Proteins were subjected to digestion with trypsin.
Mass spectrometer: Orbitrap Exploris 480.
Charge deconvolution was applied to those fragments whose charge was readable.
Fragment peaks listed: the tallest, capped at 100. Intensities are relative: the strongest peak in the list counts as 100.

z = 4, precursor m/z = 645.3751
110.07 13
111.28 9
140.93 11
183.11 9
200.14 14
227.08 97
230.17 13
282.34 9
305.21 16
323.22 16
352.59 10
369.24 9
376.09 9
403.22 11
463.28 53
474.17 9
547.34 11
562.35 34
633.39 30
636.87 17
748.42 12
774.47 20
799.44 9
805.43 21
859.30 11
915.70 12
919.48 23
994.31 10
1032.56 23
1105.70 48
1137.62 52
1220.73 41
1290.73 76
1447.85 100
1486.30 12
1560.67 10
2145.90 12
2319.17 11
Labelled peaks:
1105.70  y(8)
1220.73  y(9) +D
1447.85  y(11) +NI
463.28  b(2) +[+304.2071]-SA
562.35  b(3) +V
633.39  b(4) +A
748.42  b(5) +D
805.43  b(6) +G
919.48  b(7) +N
1032.56  b(8) +L
305.21  whole tag
Candidates:
1. [+304.2071]-SAVADGNLVNIDAVGSALK[+304.2071]R, probability 99%
Monoisotopic mass: 2577.4735 Da; Error: -0.9 ppm; Matched intensity: 44%; Bond coverage: 10 of 19; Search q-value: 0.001; Neutral mass: 2577.471 Da; Stretches of unproven order: S1-A2, N10-I11, A13-R20